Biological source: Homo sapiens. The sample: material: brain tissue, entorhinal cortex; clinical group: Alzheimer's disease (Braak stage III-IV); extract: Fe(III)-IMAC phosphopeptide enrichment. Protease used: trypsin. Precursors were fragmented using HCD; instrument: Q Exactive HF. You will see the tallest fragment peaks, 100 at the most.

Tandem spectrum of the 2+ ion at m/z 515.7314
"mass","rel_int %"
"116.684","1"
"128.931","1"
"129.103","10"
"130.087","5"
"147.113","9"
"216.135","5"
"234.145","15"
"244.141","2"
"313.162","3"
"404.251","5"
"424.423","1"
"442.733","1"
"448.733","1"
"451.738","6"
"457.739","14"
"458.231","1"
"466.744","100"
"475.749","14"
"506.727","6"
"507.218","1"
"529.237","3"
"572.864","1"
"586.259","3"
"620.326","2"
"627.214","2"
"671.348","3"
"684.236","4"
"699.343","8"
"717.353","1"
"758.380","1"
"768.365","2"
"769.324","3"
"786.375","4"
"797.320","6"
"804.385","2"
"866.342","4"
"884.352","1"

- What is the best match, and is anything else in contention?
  {"RSS[Phospho]SEGLSK": "fairly high, 90%"}

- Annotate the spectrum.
  129.10 is y1-H2O; 130.09 is y1-NH3; 147.11 is y1; 216.14 is y2-H2O; 234.15 is y2; 244.14 is b2; 313.16 is b3-H3PO4; 404.25 is y4; 466.74 is precursor-H3PO4(2+); 506.73 is precursor-H2O(2+); 507.22 is precursor-NH3(2+); 529.24 is b5-H3PO4; 586.26 is b6-H3PO4; 620.33 is y6; 627.21 is b5; 684.24 is b6; 699.34 is b7-H3PO4; 769.32 is a7; 786.38 is b8-H3PO4; 797.32 is b7; 866.34 is b8-H2O; 884.35 is b8

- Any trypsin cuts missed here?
  missed=1; after R1.

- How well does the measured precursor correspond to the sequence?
  The m/z should be 515.7319 in theory, so the error is -0.9 ppm.